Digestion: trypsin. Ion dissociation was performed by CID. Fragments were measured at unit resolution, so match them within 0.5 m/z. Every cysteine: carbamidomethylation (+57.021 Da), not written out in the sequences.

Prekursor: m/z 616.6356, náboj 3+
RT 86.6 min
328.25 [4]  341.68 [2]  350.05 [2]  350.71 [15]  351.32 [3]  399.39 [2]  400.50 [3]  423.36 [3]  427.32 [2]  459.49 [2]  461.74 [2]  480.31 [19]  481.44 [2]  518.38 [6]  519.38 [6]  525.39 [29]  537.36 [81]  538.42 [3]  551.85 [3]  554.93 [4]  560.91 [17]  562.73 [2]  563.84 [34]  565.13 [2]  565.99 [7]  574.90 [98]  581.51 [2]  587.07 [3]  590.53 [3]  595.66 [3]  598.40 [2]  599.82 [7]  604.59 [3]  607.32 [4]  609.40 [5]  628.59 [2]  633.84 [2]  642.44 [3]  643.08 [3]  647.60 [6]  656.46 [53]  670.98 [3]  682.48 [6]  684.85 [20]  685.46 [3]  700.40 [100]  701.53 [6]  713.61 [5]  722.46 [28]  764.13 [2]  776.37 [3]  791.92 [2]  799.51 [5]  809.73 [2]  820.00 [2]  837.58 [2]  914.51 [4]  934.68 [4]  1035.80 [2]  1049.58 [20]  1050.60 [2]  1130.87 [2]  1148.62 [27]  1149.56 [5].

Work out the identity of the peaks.
* 350.71 = y6++
* 423.36 = y3
* 480.31 = y4
* 481.44 = y4 M+1
* 519.38 = y5-H2O
* 525.39 = b10++
* 537.36 = y5
* 538.42 = y5 M+1
* 563.84 = y10++
* 574.90 = b11++
* 609.40 = b6
* 656.46 = b12++
* 682.48 = y6-H2O
* 684.85 = b13++
* 700.40 = y6
* 701.53 = y6 M+1
* 713.61 = b14++
* 722.46 = b7
* 799.51 = y7
* 914.51 = y8
* 934.68 = b9
* 1049.58 = b10
* 1050.60 = b10 M+1
* 1148.62 = b11
* 1149.56 = b11 M+1

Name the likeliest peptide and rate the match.
SGDHVILPDDVYGGTFR
Confidence in the match: very strong
Next best: none found

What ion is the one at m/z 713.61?
The ion observed at m/z 713.61 is b14++. It represents the first 14 residues (SGDHVILPDDVYGG), charge 2+.

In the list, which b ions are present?
b6, b7, b9, b10, b11, b12, b13 and b14.

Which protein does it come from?
cysteine-S-conjugate beta-lyase (NWMN_0350, A0A0H3K6W7), residues 88 to 104.

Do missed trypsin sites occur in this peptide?
Count: 0.